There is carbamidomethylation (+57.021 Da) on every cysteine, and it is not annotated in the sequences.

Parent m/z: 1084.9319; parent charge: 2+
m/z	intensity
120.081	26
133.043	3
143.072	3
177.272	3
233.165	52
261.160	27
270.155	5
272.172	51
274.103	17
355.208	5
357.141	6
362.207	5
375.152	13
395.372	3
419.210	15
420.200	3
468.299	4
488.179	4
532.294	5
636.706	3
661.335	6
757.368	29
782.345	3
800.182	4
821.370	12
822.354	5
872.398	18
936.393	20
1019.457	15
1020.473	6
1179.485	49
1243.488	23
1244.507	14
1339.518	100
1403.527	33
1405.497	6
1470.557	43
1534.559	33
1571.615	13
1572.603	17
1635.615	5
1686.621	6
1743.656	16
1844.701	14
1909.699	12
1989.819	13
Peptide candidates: {"FLTGDTMCCFDCELM[Oxidation]PR": "confident, 99%"}
Formula: C89H137N23O30S5
Precursor mass error: -0.6 ppm
Bonds covered: 12 of 16
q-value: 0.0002
Precursor neutral mass: 2167.849 Da
Stretches of unproven order: F1-L2, G4-D5, C9-F10, P16-R17
Peak assignments: [(120.081, "imm F"), (133.043, "imm C(cam)"), (233.165, "a2"), (261.160, "b2"), (272.172, "y2"), (274.103, "int. TGD"), (355.208, "y3-CH4SO"), (362.207, "b3"), (375.152, "int. TGDT"), (419.210, "y3"), (532.294, "y4"), (661.335, "y5"), (757.368, "y6-CH4SO"), (821.370, "y6"), (872.398, "y7-CH4SO"), (936.393, "y7"), (1019.457, "y8-CH4SO"), (1243.488, "y9"), (1339.518, "y10-CH4SO"), (1403.527, "y10"), (1470.557, "y11-CH4SO"), (1534.559, "y11"), (1571.615, "y12-CH4SO"), (1635.615, "y12"), (1743.656, "y14-CH4SO"), (1844.701, "y15-CH4SO")]

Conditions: Species listed for the study: Spodoptera frugiperda and Trichoplusia ni. Recorded for this sample: strain: High Five; material: cells; extract: tryptic peptides, high pH reversed-phase prefractionated; method: MaxQuant Andromeda peak list, HCD FTMS. The sample was digested using trypsin. Fragment m/z values are singly charged equivalents where a charge could be assigned, and as recorded otherwise.